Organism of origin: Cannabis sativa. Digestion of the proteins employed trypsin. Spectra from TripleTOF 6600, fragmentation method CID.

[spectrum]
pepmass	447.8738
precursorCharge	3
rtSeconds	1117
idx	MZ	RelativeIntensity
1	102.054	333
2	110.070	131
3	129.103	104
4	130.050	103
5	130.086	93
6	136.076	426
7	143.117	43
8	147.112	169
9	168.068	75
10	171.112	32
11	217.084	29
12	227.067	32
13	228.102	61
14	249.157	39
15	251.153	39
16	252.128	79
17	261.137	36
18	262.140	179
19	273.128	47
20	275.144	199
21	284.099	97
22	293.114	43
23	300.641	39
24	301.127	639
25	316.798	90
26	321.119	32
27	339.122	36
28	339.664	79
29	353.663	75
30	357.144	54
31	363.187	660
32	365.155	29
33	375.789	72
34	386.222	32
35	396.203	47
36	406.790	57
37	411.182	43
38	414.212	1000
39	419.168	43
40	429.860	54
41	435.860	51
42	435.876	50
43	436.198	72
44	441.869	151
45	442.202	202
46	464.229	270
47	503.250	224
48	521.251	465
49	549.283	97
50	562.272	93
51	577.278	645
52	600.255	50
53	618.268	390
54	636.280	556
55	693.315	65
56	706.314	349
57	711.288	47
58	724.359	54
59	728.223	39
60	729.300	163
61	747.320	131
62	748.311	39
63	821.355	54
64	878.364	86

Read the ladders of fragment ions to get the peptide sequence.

In neutral form, the 3+ precursor at m/z 447.8738 has a mass of 1340.600 Da.

From the C-terminus, the y series, with water plus one proton (19.018) as its origin:
y1 147.112: +128.094 = K
y2 262.140: +115.028 = D
y3 363.187: +101.047 = T
y4 464.229: +101.042 = T
y5 521.251: +57.022 = G
y6 636.280: +115.029 = D
What is left from the last y ion to MH+: 705.33 = residues left unassigned

b ions in order from the N-terminus, measured from a proton (1.007):
b2 301.127: +300.120 = tentatively H + Y, or N + W, order unknown
b3 414.212: +113.085 = L/I
b4 577.278: +163.066 = Y
b5 706.314: +129.036 = E
b6 821.355: +115.041 = D
b7 878.364: +57.009 = G

What the steps support is <300.120>LYEDGTTDK; they leave the rest open. Each L may be isoleucine.

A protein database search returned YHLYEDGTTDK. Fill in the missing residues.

YH accounts for the 300.120 gap (calc. 300.122).
The peptide's calculated mass is 1340.588 Da.

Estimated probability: 0.99
What each peak is:
mz,ion
414.212,b3
363.187,y3
577.278,b4
301.127,b2
636.280,y6
521.251,y5
136.076,immonium Y
618.268,y6-H2O
706.314,b5
102.054,immonium E
464.229,y4
503.250,y5-H2O
442.202,p-NH3 3+
262.140,y2
147.112,y1
441.869,p-H2O 3+
110.070,immonium H
747.320,y7-H2O
129.103,y1-H2O
549.283,a4
130.086,y1-NH3
878.364,b7
252.128,y5-H2O 2+
353.663,b5 2+
821.355,b6
396.203,b3-H2O
293.114,int(YE)
411.182,b6 2+
748.311,y7-NH3
261.137,y5 2+
386.222,a3